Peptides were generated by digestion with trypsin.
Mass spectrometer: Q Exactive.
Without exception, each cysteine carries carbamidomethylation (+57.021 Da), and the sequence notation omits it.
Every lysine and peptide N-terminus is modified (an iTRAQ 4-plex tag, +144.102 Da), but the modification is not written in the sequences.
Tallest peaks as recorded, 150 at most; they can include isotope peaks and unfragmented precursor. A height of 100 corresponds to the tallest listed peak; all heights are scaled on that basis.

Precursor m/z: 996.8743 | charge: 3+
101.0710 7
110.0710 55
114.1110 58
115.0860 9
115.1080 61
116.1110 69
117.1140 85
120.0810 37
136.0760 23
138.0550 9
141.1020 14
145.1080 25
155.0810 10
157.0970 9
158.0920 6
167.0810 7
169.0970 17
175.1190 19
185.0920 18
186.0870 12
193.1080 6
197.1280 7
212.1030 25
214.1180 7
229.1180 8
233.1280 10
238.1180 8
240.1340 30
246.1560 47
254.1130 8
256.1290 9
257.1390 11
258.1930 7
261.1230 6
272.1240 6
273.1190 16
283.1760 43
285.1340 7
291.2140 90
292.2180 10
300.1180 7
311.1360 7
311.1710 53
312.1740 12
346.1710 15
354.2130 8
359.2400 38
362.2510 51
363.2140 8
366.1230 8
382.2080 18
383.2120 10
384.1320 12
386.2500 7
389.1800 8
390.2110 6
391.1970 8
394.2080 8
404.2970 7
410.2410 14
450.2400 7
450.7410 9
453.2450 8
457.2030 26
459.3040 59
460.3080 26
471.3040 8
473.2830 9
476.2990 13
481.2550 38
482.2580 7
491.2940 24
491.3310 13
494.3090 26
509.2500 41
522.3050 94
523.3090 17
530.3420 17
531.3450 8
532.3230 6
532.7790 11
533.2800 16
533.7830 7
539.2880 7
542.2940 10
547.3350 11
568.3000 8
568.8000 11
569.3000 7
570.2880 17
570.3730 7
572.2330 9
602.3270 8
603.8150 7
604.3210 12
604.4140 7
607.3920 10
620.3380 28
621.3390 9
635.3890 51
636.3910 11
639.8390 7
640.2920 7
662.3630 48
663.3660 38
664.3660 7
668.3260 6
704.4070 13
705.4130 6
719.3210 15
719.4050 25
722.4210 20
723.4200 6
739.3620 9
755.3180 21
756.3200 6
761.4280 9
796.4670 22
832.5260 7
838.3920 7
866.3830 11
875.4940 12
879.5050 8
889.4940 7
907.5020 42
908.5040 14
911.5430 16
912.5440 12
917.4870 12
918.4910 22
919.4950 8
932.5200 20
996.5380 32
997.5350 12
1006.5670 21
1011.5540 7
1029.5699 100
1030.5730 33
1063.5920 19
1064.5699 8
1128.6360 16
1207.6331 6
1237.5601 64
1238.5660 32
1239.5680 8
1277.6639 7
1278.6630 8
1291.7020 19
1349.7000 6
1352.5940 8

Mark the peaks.
101.0710 (Imm-Q), 114.1110 (reporter), 115.1080 (reporter), 116.1110 (reporter), 117.1140 (reporter), 136.0760 (Imm-Y), 145.1080 (tag ion), 212.1030 (PGG internal), 214.1180 (GGV internal), 246.1560 (b1), 254.1130 (PSS-H2O internal), 272.1240 (PSS internal), 273.1190 (SGQ internal), 291.2140 (y1), 292.2180 (y1 M+1), 300.1180 (DPS internal), 311.1710 (VPGG internal), 312.1740 (VPGG internal M+1), 359.2400 (b2), 362.2510 (y2), 410.2410 (PGGVV internal), 457.2030 (PSSGQ internal), 473.2830 (y3-H2O), 491.2940 (y3), 494.3090 (a3), 522.3050 (b3), 523.3090 (b3 M+1), 570.2880 (PSSGQL internal), 602.3270 (y4-H2O), 607.3920 (a4), 620.3380 (y4), 621.3390 (y4 M+1), 635.3890 (b4), 636.3910 (b4 M+1), 704.4070 (b5-H2O), 705.4130 (b5-H2O M+1), 719.4050 (y5), 722.4210 (b5), 723.4200 (b5 M+1), 761.4280 (b6-H2O), 875.4940 (y7), 879.5050 (a7), 889.4940 (b7-H2O), 907.5020 (b7), 908.5040 (b7 M+1), 932.5200 (y8), 1006.5670 (b8), 1011.5540 (y9-H2O), 1029.5699 (y9), 1030.5730 (y9 M+1), 1063.5920 (b9), 1128.6360 (y10), 1291.7020 (b11)

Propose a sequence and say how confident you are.
TIYISGQVGLDPSSGQLVPGGVVEEAK
ID confidence: 99%

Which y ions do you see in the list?
y1, y2, y3, y4, y5, y7, y8, y9 and y10.

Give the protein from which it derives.
2-iminobutanoate/2-iminopropanoate deaminase (Rida, P52760), residues 30 to 56.

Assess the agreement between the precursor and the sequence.
The calculated m/z is 996.8759, so the error is -1.6 ppm.

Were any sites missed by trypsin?
No, none.